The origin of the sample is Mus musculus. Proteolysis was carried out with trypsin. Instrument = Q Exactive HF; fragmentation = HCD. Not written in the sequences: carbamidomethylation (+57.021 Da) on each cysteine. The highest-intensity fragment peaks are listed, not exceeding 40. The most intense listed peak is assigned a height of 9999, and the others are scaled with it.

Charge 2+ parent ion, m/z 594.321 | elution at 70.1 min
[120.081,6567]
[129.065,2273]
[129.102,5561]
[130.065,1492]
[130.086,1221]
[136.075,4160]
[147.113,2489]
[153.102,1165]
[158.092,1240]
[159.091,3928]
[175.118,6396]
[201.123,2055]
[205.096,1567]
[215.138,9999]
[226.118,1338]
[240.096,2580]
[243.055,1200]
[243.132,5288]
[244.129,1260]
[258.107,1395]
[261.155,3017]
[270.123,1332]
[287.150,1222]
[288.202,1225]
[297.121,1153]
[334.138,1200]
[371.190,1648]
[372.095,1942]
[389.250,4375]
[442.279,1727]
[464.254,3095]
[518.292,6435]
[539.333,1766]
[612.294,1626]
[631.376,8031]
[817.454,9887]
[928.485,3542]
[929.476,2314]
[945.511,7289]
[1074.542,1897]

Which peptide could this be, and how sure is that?
LEQWLETLR (99%)

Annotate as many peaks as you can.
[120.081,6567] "n/a"
[129.065,2273] "n/a"
[129.102,5561] "n/a"
[130.065,1492] "n/a"
[130.086,1221] "n/a"
[136.075,4160] "n/a"
[147.113,2489] "n/a"
[153.102,1165] "n/a"
[158.092,1240] "y1-NH3"
[159.091,3928] "imm. W"
[175.118,6396] "y1"
[201.123,2055] "n/a"
[205.096,1567] "n/a"
[215.138,9999] "a2"
[226.118,1338] "n/a"
[240.096,2580] "int. EQ-H2O"
[243.055,1200] "n/a"
[243.132,5288] "b2"
[244.129,1260] "n/a"
[258.107,1395] "int. EQ"
[261.155,3017] "n/a"
[270.123,1332] "n/a"
[287.150,1222] "n/a"
[288.202,1225] "y2"
[297.121,1153] "n/a"
[334.138,1200] "n/a"
[371.190,1648] "b3"
[372.095,1942] "n/a"
[389.250,4375] "y3"
[442.279,1727] "n/a"
[464.254,3095] "y7-H2O(2+)"
[518.292,6435] "y4"
[539.333,1766] "n/a"
[612.294,1626] "n/a"
[631.376,8031] "y5"
[817.454,9887] "y6"
[928.485,3542] "y7-NH3"
[929.476,2314] "n/a"
[945.511,7289] "y7"
[1074.542,1897] "n/a"

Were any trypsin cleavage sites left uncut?
Zero missed sites.

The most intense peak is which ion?
m/z 215.138 represents a2, namely the first 2 residues (LE), charge 1+, minus CO.